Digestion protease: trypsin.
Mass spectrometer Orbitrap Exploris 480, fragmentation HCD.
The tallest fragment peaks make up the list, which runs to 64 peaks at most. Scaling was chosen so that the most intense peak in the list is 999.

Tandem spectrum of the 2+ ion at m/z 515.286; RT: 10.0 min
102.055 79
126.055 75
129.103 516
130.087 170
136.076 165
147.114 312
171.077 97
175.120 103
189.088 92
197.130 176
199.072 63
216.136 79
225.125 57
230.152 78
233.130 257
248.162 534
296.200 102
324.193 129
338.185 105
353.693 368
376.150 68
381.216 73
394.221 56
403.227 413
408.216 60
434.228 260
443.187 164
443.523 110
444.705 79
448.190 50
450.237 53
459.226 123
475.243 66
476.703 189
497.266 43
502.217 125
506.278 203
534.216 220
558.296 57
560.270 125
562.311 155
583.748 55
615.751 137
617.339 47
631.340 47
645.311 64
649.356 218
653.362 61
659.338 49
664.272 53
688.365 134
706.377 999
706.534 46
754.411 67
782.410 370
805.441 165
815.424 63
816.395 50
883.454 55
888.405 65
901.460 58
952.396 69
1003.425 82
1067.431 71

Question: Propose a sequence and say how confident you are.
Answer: {"(-17.03)-QLVGSKGETK": "confident, 99%"}

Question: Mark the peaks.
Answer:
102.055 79 Imm-E
126.055 75 none
129.103 516 y1-H2O
130.087 170 y1-NH3
136.076 165 none
147.114 312 y1
171.077 97 none
175.120 103 none
189.088 92 none
197.130 176 a2
199.072 63 none
216.136 79 SK internal
225.125 57 b2
230.152 78 y2-H2O
233.130 257 none
248.162 534 y2
296.200 102 a3
324.193 129 b3
338.185 105 none
353.693 368 y7 2+
376.150 68 none
381.216 73 b4
394.221 56 y8-H2O 2+
403.227 413 y8 2+
408.216 60 none
434.228 260 y4
443.187 164 none
443.523 110 none
444.705 79 none
448.190 50 none
450.237 53 b5-H2O
459.226 123 none
475.243 66 none
476.703 189 none
497.266 43 none
502.217 125 none
506.278 203 p-H2O 2+
534.216 220 none
558.296 57 none
560.270 125 none
562.311 155 none
583.748 55 none
615.751 137 none
617.339 47 none
631.340 47 y6-H2O
645.311 64 none
649.356 218 y6
653.362 61 b7
659.338 49 none
664.272 53 none
688.365 134 y7-H2O
706.377 999 y7
706.534 46 none
754.411 67 a8
782.410 370 b8
805.441 165 y8
815.424 63 none
816.395 50 none
883.454 55 b9
888.405 65 none
901.460 58 none
952.396 69 none
1003.425 82 none
1067.431 71 none

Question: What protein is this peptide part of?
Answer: VCBS repeat-containing protein (C3Y92_03105, A0A4P6HGS3, Solidesulfovibrio carbinolicus), residues 321 to 330.

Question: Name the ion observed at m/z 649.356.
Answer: The ion observed at m/z 649.356 is y6. It represents the last 6 residues (SKGETK), charge 1+.